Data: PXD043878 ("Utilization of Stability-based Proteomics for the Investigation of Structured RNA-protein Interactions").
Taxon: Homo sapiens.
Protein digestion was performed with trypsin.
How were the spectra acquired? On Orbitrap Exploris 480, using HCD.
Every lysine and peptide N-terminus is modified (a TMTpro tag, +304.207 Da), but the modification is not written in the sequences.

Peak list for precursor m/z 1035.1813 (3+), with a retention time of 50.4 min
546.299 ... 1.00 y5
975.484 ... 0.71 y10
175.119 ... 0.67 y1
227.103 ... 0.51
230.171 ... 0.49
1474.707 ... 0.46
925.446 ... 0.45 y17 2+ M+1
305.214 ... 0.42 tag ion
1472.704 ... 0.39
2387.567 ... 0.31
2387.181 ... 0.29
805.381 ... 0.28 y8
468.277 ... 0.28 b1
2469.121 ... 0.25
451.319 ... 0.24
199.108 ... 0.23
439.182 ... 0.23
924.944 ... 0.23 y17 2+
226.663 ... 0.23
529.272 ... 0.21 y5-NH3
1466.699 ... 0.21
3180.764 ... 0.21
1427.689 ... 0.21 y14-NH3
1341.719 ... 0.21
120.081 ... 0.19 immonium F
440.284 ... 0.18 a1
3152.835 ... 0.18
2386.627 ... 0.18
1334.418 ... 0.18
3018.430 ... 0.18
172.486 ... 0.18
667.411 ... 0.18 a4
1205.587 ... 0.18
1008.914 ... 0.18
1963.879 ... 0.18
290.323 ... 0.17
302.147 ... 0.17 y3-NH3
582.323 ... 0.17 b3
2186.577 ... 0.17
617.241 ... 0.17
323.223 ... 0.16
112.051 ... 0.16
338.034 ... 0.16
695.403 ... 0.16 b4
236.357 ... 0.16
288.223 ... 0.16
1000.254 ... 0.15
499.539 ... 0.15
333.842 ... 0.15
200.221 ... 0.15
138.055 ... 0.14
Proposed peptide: YGGISTASVDFEQPTRDGLGSDNIGSR
How sure: 90%
Molecular formula: C125[13C]7H208N36[15N]2O48
Precursor mass error: +1.4 ppm
Matched intensity: 42%
Bonds covered: 8 of 26
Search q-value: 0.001
Organism: Homo sapiens
Observed mass: 3102.522 Da
Order not shown by the fragments: S5-D10, F11-D17, G18-L19, G20-D22, N23-S26